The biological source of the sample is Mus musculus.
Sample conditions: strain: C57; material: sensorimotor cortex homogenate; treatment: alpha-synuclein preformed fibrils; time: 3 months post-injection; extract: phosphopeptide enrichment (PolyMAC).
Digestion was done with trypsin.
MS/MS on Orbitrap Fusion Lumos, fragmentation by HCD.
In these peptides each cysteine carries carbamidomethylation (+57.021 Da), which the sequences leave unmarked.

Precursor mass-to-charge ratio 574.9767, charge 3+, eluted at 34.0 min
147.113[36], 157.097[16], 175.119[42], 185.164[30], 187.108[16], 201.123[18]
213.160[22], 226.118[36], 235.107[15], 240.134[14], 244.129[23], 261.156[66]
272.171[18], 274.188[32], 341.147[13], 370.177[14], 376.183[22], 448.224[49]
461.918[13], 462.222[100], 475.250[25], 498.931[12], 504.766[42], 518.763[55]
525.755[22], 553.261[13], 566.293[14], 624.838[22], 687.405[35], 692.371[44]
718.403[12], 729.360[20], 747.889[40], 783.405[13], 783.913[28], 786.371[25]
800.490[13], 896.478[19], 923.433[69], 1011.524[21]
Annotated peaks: [(147.113, "y(1) +K"), (261.156, "y(2) +N"), (376.183, "y(3) +D"), (475.250, "y(4) +V"), (687.405, "y(6) +IV"), (800.490, "y(7) +I"), (783.913, "y(14) 2+"), (157.097, "b(2) +GV"), (244.129, "b(3) +S"), (729.360, "b(7)"), (786.371, "b(8) +G"), (923.433, "b(9) +H"), (462.222, "b(9) 2+"), (518.763, "b(10) 2+ +I"), (624.838, "b(12) 2+ +IV"), (226.118, "b(3)-H2O"), (566.293, "b(11)-H2O 2+"), (185.164, "IV-CO internal"), (187.108, "VS internal"), (213.160, "IV internal")]
Top candidate: GVSVDRN[Deamidated]GHIIVVDNK [strong]
Modifications: deamidation on N7; Chemical formula: C73H123N23O25; Calculated mass: 1721.9060 Da; Explained intensity: 59%; Bond coverage: 10 of 15; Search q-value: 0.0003; Source protein: Tripartite motif-containing protein 2 (Trim2, Q9ESN6); Protein positions: 580-595; Taxon: Mus musculus